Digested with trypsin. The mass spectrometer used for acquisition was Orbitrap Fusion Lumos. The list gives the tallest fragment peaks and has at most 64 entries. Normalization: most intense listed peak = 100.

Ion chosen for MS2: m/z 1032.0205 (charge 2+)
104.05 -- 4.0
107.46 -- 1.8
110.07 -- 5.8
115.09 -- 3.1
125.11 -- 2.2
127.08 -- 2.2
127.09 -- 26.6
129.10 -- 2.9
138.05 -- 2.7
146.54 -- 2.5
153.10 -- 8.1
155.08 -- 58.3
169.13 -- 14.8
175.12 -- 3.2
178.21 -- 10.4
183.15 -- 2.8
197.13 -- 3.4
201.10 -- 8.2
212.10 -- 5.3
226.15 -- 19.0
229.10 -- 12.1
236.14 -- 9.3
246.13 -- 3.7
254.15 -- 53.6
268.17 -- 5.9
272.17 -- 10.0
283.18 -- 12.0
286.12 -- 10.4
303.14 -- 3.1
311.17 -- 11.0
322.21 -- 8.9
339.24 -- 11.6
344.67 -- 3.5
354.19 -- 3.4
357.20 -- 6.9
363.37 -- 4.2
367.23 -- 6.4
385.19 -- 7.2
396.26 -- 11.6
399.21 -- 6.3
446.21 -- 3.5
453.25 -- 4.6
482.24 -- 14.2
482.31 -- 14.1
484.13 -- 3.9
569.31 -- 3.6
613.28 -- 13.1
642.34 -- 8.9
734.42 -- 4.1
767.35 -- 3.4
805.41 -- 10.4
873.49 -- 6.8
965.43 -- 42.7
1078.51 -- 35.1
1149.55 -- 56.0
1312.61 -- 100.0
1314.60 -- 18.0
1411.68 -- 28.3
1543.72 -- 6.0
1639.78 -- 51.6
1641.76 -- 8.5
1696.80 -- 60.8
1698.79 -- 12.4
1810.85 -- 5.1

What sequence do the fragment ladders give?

The precursor m/z of 1032.0205 at charge 2+ translates to a neutral mass of 2062.026 Da.

Starting from water plus a proton (19.018), the y series reads from the C-terminus:
y1 175.12: +156.10 = R
y2 272.17: +97.05 = P
y4 482.31: +210.14 = possibly L/I + P
y5 642.34: +160.03 = C(+57.02)
y6 805.41: +163.07 = Y
y7 965.43: +160.02 = C(+57.02)
y8 1078.51: +113.08 = L/I
y9 1149.55: +71.04 = A
y10 1312.61: +163.06 = Y
y11 1411.68: +99.07 = V
y13 1639.78: +228.10 = possibly D + L/I, or E + V, or M + P, or N + N
y14 1696.80: +57.02 = G
Last y ion to whole peptide (MH+): 366.23 = a stretch of undetermined residues

In the b series, reading runs from the N-terminus and begins at a proton (1.007):
b2 155.08: +154.07 = possibly G + P
b3 254.15: +99.07 = V
b4 367.23: +113.08 = L/I

Putting the steps together: [gap 154.07]VLG[gap 228.10]VYALC[Carbamidomethyl]YC[Carbamidomethyl][gap 210.14]PR. This is not a full sequence. Each L may be isoleucine.

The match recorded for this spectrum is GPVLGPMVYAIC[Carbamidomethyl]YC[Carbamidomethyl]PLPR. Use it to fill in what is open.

The gap of 154.07 is GP, calculated 154.074.
The gap of 228.10 is PM, calculated 228.093.
The gap of 210.14 is PL, calculated 210.137.
Its calculated mass is 2062.020 Da, and the precursor gives 2062.026.

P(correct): 0.99
Explained peaks:
  104.05 Imm-M
  127.09 a2
  155.08 b2
  169.13 PV-CO internal
  175.12 y1
  197.13 PV internal
  201.10 PM-CO internal
  226.15 a3
  229.10 PM internal
  236.14 b3-H2O
  254.15 b3
  268.17 LGP internal
  272.17 y2
  286.12 GPM internal
  339.24 a4
  367.23 b4
  385.19 GPMV internal
  399.21 LGPM internal
  482.31 y4
  484.13 C[Carbamidomethyl]YC[Carbamidomethyl] internal
  642.34 y5
  805.41 y6
  965.43 y7
  1078.51 y8
  1149.55 y9
  1312.61 y10
  1411.68 y11
  1639.78 y13
  1696.80 y14